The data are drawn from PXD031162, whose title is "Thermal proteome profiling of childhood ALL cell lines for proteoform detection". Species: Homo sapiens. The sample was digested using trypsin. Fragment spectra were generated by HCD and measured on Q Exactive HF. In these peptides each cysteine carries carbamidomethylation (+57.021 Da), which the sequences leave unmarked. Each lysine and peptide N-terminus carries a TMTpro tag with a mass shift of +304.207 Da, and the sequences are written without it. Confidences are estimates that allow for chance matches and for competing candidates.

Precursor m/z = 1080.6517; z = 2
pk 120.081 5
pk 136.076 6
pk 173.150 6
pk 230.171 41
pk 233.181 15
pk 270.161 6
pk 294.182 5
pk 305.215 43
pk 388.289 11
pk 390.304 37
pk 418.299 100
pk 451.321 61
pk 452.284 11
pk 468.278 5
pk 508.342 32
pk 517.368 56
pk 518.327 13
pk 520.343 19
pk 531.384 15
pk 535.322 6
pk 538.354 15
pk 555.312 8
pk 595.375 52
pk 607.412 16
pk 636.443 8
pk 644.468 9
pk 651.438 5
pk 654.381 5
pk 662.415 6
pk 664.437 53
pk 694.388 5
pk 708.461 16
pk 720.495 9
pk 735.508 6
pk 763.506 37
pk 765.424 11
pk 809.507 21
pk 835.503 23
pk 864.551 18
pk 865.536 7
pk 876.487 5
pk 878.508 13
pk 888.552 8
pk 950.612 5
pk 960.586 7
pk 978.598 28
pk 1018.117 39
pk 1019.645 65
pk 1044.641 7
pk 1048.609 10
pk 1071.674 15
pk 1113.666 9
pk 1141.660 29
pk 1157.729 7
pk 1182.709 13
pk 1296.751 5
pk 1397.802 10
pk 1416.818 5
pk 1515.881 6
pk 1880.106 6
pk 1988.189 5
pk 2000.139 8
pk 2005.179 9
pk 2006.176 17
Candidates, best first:
1) IVFVTNYPLTISGK | 99%
Elemental formula: C90[13C]14H168N18[15N]4O26
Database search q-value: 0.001
Organism: Homo sapiens
Termini: one end was not made by the enzyme
Residues whose order the peaks leave open: P8-L9
Peak labels: 451.32 = y1, 508.34 = y2, 595.38 = y3, 708.46 = y4, 809.51 = y5, 1019.65 = y7, 1182.71 = y8, 1296.75 = y9, 1397.80 = y10, 418.30 = b1, 517.37 = b2, 664.44 = b3, 763.51 = b4, 864.55 = b5, 978.60 = b6, 1141.66 = b7, 960.59 = b6-H2O, 390.30 = a1, 636.44 = a3, 735.51 = a4, 1113.67 = a7, 120.08 = immonium F, 136.08 = immonium Y, 305.22 = intact tag